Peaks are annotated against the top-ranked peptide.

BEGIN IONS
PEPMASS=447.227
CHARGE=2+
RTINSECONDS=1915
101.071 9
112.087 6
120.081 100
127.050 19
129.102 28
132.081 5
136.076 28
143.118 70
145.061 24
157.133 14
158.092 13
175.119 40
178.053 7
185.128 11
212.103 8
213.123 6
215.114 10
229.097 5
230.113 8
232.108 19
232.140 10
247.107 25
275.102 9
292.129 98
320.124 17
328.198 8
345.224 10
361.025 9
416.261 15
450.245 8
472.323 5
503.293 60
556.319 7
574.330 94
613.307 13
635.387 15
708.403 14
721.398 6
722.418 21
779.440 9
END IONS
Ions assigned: 175.119 is y1; 232.140 is y2; 345.224 is y3; 416.261 is y4; 503.293 is y5; 574.330 is y6; 721.398 is y7; 320.124 is b2; 158.092 is y1-NH3; 215.114 is y2-NH3; 328.198 is y3-NH3; 556.319 is y6-H2O; 145.061 is a1; 292.129 is a2; 157.133 is internal-AL-CO; 185.128 is internal-AL; 212.103 is internal-ASA-H2O; 230.113 is internal-ASA; 112.087 is R-NH3 immonium; 120.081 is F immonium
Potential peptides:
  (+57.02)-DFASALGR (fair)
  D(+57.02)FASALGR (speculative)
Same sequence; the site is what is uncertain.
Neutral mass: 892.439 Da

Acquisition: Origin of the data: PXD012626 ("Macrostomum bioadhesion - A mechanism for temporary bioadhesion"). Species of origin: Macrostomum lignano. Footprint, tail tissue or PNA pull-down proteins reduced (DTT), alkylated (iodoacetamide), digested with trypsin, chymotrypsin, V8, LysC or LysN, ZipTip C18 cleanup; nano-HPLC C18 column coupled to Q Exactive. Experimental condition: strain: DV1; material: adhesive footprints. Digest: trypsin. Instrument used: Q Exactive. Fragmentation used: HCD.